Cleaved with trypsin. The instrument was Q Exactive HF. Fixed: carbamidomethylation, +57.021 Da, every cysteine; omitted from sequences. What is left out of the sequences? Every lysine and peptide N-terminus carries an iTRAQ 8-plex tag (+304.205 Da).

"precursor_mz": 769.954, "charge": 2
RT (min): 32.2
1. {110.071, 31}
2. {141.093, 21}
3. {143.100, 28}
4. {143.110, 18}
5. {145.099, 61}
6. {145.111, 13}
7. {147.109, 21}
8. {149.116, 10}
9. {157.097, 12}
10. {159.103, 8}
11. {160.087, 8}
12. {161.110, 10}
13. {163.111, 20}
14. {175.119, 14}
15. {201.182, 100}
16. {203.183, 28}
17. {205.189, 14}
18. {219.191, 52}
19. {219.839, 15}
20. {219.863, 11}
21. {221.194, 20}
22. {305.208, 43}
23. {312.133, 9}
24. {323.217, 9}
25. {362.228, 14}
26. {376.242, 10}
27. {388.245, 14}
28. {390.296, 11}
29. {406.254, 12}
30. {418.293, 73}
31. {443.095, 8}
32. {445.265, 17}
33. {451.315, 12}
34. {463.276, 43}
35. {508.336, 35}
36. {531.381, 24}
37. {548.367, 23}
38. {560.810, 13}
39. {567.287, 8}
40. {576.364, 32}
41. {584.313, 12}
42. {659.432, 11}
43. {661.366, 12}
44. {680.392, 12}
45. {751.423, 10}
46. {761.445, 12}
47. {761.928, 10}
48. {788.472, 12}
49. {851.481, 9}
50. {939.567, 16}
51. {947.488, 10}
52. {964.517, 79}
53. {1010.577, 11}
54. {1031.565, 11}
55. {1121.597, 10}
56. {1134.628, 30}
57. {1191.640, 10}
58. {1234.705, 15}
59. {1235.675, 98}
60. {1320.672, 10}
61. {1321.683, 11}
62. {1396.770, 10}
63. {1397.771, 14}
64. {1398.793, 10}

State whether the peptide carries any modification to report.
No modification to report.

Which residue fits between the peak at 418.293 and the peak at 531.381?
The difference is 113.088, which corresponds to leucine or isoleucine (L/I), residue mass 113.084.

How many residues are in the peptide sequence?
Number of residues: 9.

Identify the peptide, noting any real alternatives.
1) IIQEAGDGK: 99%

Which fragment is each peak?
- whole tag, 305.208
- a1, 390.296
- b1, 418.293
- y1, 451.315
- y2, 508.336
- b2, 531.381
- b3, 659.432
- y4, 680.392
- y5, 751.423
- parent-NH3++, 761.445
- b4, 788.472
- b7, 1031.565
- y8, 1121.597

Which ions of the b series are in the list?
b1, b2, b3, b4 and b7.

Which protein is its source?
Pescadillo homolog (C7M84_009561, A0A423T6M4), residues 251 to 259.

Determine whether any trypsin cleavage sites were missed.
It has none.